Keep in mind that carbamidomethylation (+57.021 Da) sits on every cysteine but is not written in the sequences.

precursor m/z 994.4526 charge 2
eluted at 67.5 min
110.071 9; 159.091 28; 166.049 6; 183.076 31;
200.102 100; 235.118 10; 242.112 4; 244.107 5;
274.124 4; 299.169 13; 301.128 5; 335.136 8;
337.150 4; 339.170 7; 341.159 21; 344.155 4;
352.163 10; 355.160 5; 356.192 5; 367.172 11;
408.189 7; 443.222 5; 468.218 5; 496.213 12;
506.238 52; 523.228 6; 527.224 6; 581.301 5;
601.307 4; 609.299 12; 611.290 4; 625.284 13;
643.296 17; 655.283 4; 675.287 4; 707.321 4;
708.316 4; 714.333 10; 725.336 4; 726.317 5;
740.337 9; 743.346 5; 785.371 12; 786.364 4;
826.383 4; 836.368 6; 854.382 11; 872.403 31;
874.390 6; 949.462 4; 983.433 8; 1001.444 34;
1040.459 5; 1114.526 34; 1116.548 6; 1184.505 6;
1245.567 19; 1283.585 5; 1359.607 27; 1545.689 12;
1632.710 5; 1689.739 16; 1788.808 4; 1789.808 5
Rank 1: AQVGSWNMLESAAHPGWF (almost certain)
Mods: none | Explained intensity: 76% | Backbone bonds with an ion: 14 of 17
Ion assignments:
110.071 9 <imm. H>; 159.091 28 <imm. W>; 166.049 6 <unassigned>; 183.076 31 <b2-NH3>;
200.102 100 <b2>; 235.118 10 <internal-HP>; 242.112 4 <unassigned>; 244.107 5 <internal-GW>;
274.124 4 <unassigned>; 299.169 13 <b3>; 301.128 5 <internal-WN>; 335.136 8 <unassigned>;
337.150 4 <unassigned>; 339.170 7 <unassigned>; 341.159 21 <internal-PGW>; 344.155 4 <unassigned>;
352.163 10 <y2>; 355.160 5 <unassigned>; 356.192 5 <b4>; 367.172 11 <internal-SAAH>;
408.189 7 <unassigned>; 443.222 5 <b5>; 468.218 5 <unassigned>; 496.213 12 <unassigned>;
506.238 52 <y4>; 523.228 6 <unassigned>; 527.224 6 <unassigned>; 581.301 5 <unassigned>;
601.307 4 <unassigned>; 609.299 12 <unassigned>; 611.290 4 <b6-H2O>; 625.284 13 <unassigned>;
643.296 17 <y5>; 655.283 4 <unassigned>; 675.287 4 <unassigned>; 707.321 4 <unassigned>;
708.316 4 <unassigned>; 714.333 10 <y6>; 725.336 4 <b7-H2O>; 726.317 5 <b7-NH3>;
740.337 9 <unassigned>; 743.346 5 <b7>; 785.371 12 <y7>; 786.364 4 <unassigned>;
826.383 4 <unassigned>; 836.368 6 <y15-H2O++>; 854.382 11 <unassigned>; 872.403 31 <y8>;
874.390 6 <b8>; 949.462 4 <unassigned>; 983.433 8 <y9-H2O>; 1001.444 34 <y9>;
1040.459 5 <unassigned>; 1114.526 34 <y10>; 1116.548 6 <unassigned>; 1184.505 6 <unassigned>;
1245.567 19 <y11>; 1283.585 5 <unassigned>; 1359.607 27 <y12>; 1545.689 12 <y13>;
1632.710 5 <y14>; 1689.739 16 <y15>; 1788.808 4 <y16>; 1789.808 5 <y16 isotope>

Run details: This one is from Homo sapiens. Spectra were acquired by HCD fragmentation.